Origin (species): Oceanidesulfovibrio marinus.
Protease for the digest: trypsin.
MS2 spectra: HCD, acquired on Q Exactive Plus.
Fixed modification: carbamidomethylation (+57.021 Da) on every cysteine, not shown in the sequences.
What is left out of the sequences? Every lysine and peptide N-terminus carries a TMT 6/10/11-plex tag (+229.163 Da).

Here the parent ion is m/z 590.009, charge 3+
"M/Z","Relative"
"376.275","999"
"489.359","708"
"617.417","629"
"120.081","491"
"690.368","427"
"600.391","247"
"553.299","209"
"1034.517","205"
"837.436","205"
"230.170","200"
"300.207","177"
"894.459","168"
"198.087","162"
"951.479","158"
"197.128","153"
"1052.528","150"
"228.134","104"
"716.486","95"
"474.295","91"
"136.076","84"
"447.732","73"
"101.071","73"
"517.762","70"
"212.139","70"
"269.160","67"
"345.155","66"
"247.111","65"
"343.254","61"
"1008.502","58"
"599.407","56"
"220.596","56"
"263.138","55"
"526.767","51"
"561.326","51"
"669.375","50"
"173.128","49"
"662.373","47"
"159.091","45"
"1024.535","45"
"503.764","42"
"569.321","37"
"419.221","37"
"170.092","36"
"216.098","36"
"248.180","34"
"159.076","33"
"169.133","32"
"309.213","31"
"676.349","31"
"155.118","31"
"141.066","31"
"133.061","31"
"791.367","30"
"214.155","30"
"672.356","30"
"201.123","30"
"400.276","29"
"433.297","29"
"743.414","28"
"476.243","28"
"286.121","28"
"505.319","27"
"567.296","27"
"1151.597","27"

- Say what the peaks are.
  376.275: y1+ +K, 489.359: y2+ +L, 617.417: y3+ +Q, 309.213: y3++, 716.486: y4+ +V, 343.254: b1+ +L, 474.295: b2+ +M, 561.326: b3+ +S, 690.368: b4+ +E, 837.436: b5+ +F, 894.459: b6+ +G, 951.479: b7+ +G, 1052.528: b8+ +T, 1151.597: b9+ +V, 599.407: y3-H2O+, 600.391: y3-NH3+, 672.356: b4-H2O+, 1034.517: b8-H2O+, 662.373: a4+, 1024.535: a8+, 141.066: internal GT-H2O, 159.076: internal GT, 173.128: internal TV-CO, 198.087: internal GGT-H2O, 201.123: internal TV, 216.098: internal GGT, 228.134: internal VQ, 101.071: Q immonium, 120.081: F immonium, 230.170: whole tag

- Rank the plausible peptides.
  LMSEFGGTVQLK (very strong)

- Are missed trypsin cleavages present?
  No site was missed.

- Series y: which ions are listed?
  y1, y2, y3 and y4.

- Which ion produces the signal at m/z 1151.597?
  What appears at m/z 1151.597 is b9+, namely the first 9 residues (LMSEFGGTV), charge 1+.